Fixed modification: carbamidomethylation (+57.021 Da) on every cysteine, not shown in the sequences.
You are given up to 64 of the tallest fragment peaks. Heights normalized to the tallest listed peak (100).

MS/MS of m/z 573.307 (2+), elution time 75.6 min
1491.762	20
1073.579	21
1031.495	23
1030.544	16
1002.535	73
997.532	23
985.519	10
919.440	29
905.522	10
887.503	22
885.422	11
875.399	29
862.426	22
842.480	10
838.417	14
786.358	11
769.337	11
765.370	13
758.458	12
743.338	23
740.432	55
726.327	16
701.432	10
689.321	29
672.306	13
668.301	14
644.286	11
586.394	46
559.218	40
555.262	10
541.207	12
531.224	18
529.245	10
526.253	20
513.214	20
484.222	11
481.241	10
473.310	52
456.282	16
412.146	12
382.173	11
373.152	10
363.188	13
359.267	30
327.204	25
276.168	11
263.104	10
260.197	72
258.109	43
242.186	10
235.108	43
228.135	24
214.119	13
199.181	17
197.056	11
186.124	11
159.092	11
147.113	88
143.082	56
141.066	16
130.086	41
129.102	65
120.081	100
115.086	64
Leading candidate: LLGPCMDVIK
Certainty: very strong
Modified residues: only the fixed ones | Calculated mass: 1144.5984 Da | Backbone bonds with an ion: 6 of 9 | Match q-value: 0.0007 | Observed mass: 1144.599 Da
Fragment matches: y1-H2O+ = 129.102 | y1-NH3+ = 130.086 | y1+ = 147.113 | a2+ = 199.181 | y2-H2O+ = 242.186 | y2+ = 260.197 | y3+ = 359.267 | y4-H2O+ = 456.282 | y6+ = 765.370 | b7-H2O+ = 769.337 | y7+ = 862.426 | y8+ = 919.440

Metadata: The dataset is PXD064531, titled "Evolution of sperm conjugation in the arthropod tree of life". Experimental condition: organism: Cuerna striata; material: spermatostyles (pooled from several males); extract: SDS-PAGE gel slice, in-gel tryptic digest; fraction: gel slice 3. Cleaved with trypsin. MS instrument: Orbitrap Fusion Lumos.